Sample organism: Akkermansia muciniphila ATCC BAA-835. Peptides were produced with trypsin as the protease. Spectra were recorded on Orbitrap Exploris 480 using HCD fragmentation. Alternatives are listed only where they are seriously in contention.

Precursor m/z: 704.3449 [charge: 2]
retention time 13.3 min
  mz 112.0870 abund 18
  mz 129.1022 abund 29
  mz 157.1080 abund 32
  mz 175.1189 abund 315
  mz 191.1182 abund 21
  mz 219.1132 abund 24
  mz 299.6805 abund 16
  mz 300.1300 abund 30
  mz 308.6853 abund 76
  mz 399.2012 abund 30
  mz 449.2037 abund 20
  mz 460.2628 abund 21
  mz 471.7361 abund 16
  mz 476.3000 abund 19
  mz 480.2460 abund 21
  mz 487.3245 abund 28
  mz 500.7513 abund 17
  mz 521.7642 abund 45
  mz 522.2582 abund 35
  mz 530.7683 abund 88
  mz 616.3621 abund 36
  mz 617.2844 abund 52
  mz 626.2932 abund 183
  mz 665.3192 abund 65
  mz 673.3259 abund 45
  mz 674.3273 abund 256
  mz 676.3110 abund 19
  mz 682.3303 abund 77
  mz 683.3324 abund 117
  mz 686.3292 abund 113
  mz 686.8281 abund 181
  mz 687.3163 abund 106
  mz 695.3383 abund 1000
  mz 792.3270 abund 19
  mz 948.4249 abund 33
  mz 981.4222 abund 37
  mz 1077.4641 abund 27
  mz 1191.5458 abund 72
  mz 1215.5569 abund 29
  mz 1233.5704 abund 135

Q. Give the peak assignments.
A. y(1)+ +R = 175.1189, y(3)+ +RR = 487.3245, y(4)+ +E = 616.3621, y(7)++ +PMD = 480.2460, y(8)++ +T = 530.7683, b(2)+ +AF = 219.1132, b(4)+ +ET = 449.2037, b(7)+ +PMD = 792.3270, b(9)+ +ER = 1077.4641, b(10)+ +R = 1233.5704, b(10)++ = 617.2844, y(1)-H2O+ = 157.1080, y(7)-NH3++ = 471.7361, y(8)-H2O++ = 521.7642, y(8)-NH3++ = 522.2582, b(10)-H2O+ = 1215.5569, a(2)+ = 191.1182, parent-H2O++ = 695.3383, immonium R-NH3 = 112.0870

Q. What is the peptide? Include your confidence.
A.
1. AFETPMDERRR | almost certain

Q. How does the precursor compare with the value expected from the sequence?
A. That is an error of +2.0 ppm, since the calculated m/z is 704.3435.

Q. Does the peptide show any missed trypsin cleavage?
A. The missed-cleavage count is 2, with no cut after R9 and R10.

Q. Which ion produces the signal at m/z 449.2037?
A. The peak at m/z 449.2037 belongs to b(4)+, i.e. the first 4 residues (AFET), charge 1+.

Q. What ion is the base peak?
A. The signal at m/z 695.3383 is annotated parent-H2O++: the whole peptide after loss of water.